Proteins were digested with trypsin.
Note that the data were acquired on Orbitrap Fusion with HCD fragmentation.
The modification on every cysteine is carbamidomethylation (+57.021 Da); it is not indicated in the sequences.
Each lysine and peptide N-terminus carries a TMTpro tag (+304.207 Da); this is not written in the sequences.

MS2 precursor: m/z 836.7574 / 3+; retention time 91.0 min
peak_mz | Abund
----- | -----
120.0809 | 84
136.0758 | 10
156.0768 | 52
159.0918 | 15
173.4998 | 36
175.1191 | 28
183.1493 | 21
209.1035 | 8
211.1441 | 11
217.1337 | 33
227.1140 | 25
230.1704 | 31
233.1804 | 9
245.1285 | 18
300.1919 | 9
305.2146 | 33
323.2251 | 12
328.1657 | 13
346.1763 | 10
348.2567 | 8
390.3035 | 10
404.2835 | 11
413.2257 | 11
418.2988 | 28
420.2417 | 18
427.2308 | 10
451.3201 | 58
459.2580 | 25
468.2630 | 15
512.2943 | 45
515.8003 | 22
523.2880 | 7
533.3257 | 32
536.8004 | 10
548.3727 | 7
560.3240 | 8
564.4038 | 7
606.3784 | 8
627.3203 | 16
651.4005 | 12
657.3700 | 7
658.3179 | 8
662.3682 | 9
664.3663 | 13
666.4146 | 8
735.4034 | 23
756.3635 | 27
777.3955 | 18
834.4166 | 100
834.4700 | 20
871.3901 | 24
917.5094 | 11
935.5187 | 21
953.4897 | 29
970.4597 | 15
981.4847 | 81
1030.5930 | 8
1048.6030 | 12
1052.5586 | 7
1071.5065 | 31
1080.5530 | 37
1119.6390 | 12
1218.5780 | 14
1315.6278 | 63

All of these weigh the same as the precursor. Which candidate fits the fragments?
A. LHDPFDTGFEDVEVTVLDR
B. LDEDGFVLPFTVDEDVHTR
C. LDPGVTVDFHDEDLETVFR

Answer: B

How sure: 99%
Assignments:
834.4166,b5
120.0809,imm(F)
981.4847,b6
1315.6278,y11
512.2943,y4
1080.5530,b7
305.2146,intact tag
217.1337,internal PF-CO
533.3257,b2
1071.5065,y9
953.4897,a6
418.2988,b1
175.1191,y1
756.3635,y6
459.2580,internal LPFT
871.3901,y7
183.1493,internal LP-CO
245.1285,internal PF
777.3955,b4
627.3203,y5
970.4597,y8
1218.5780,y10
328.1657,internal PFT-H2O
413.2257,y3
211.1441,internal LP
346.1763,internal PFT
390.3035,a1
662.3682,b3
658.3179,y11++
1052.5586,a7